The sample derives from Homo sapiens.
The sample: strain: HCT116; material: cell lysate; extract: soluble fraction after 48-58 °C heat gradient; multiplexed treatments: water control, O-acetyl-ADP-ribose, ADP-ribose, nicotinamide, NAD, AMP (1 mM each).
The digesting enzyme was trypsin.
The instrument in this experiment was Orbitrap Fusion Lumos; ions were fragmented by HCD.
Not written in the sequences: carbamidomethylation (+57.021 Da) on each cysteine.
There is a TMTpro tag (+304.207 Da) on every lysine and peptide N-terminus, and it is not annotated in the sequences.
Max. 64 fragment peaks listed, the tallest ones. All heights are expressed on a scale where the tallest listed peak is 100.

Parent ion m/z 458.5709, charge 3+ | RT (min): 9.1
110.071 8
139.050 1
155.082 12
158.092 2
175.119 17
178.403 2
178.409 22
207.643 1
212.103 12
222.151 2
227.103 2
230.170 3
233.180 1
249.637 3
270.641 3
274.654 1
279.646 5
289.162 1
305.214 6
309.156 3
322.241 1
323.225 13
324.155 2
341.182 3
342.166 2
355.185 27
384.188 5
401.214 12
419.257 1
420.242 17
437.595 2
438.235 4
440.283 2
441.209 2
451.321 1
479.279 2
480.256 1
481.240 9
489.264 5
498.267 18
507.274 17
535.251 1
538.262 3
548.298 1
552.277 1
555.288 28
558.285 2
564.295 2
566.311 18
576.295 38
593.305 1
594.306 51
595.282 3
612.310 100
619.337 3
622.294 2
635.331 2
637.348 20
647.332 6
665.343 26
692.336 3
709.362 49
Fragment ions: 175.119: y1 | 401.214: y3 | 498.267: y4 | 249.637: y4++ | 555.288: y5 | 612.310: y6 | 709.362: y7 | 355.185: y7++ | 420.242: b1 | 507.274: b2 | 594.306: b3 | 665.343: b4 | 158.092: y1-NH3 | 384.188: y3-NH3 | 480.256: y4-H2O | 481.240: y4-NH3 | 538.262: y5-NH3 | 595.282: y6-NH3 | 692.336: y7-NH3 | 489.264: b2-H2O | 576.295: b3-H2O | 647.332: b4-H2O | 479.279: a2 | 566.311: a3 | 637.348: a4 | 155.082: internal-PG | 212.103: internal-PGG | 227.103: internal-PE | 309.156: internal-PGGP | 324.155: internal-PPE | 535.251: internal-PGGPPE | 305.214: cleaved tag
Leading candidate: DSSAPGGPPER
Conf.: near certain
Modifications: only the fixed ones
Share of listed intensity explained: 84%
Backbone bonds with an ion: 9 of 10
Source protein: Endoplasmic reticulum junction formation protein lunapark (LNPK, Q9C0E8)
Residues: 200-210
Species: Homo sapiens